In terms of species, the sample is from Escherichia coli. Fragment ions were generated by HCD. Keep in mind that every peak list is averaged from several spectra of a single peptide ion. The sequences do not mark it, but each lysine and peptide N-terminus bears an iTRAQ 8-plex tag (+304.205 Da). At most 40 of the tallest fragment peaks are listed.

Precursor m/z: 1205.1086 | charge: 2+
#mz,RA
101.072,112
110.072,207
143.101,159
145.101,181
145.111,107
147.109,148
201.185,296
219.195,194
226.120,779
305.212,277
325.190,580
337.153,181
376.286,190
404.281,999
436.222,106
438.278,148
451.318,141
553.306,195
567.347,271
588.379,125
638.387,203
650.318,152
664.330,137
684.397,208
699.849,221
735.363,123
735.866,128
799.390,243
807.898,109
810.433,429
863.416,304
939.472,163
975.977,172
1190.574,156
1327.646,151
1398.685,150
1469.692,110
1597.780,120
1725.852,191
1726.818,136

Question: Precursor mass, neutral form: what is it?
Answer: With 1.00728 as the proton mass, (m/z − 1.00728) × 2 = 2408.203 Da.

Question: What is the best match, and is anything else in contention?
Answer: VYAGN(deam)EHNHAAQQPQVLDI (prob. 99%)

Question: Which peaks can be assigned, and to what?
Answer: b1 at 404.281, QP internal at 226.120, PQV internal at 325.190, b5 at 810.433, b13^2 at 863.416, tag ion at 305.212, b2 at 567.347, b12^2 at 799.390, b10^2 at 699.849, y6 at 684.397, imm(H) at 110.072, b3 at 638.387, PQVLD internal at 553.306, b13 at 1725.852, a1 at 376.286, b15^2 at 975.977, b6 at 939.472, b8 at 1190.574, b9 at 1327.646, b10 at 1398.685, PQVL internal at 438.278, b9^2 at 664.330, y13^2 at 735.866, b11^2 at 735.363, b12 at 1597.780, imm(Q) at 101.072, b11 at 1469.692

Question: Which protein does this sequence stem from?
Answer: Large ribosomal subunit protein uL13 (rplM, P0AA10), residues 124 to 142.

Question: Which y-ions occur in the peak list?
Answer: y6 and y13.